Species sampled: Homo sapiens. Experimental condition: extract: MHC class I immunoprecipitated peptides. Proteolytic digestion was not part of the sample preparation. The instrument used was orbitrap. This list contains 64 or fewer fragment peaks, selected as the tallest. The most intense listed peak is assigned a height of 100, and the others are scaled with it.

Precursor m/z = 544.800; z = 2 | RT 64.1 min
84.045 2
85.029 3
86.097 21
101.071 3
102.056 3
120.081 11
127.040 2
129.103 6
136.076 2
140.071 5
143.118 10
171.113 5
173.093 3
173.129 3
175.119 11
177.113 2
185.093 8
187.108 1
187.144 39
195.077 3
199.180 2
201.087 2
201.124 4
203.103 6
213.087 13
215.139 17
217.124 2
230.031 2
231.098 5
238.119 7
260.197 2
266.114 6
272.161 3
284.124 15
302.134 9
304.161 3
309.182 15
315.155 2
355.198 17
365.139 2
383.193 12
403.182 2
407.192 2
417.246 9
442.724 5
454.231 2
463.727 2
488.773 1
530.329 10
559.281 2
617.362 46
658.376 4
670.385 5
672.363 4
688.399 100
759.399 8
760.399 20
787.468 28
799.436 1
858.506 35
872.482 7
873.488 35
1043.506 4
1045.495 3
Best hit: ETAVASILER [near certain, 99%]
Chemical formula: C46H81N13O17
Matched intensity: 61%
Bonds covered: 8 of 9
Protein: Transcription termination factor 2, mitochondrial (MTERF2, Q49AM1)
Position in protein: 91-100
Neutral mass: 1087.585 Da
Stretches of unproven order: E1-T2
Peak identities: 688.40 y6, 617.36 y5, 858.51 y8, 787.47 y7, 86.10 Imm-L/I, 284.12 b3-H2O, 309.18 y5++, 213.09 b2-H2O, 383.19 b4-H2O, 175.12 y1, 143.12 AV-CO internal, 530.33 y4, 302.13 b3, 417.25 y3, 203.10 a2, 231.10 b2, 171.11 AV internal, 670.39 y6-H2O, 672.36 b7, 201.12 SI internal, 173.13 SI-CO internal, 304.16 y2, 173.09 TA internal, 102.06 a1, 272.16 TAV internal, 454.23 b5-H2O, 84.05 Imm-E-H2O
Likely also present: TLLSLRPSEA, 2+, precursor 543.81. Ions: 215.14 b2, 403.18 y4, 559.28 y5, 759.40 y7, 872.48 y8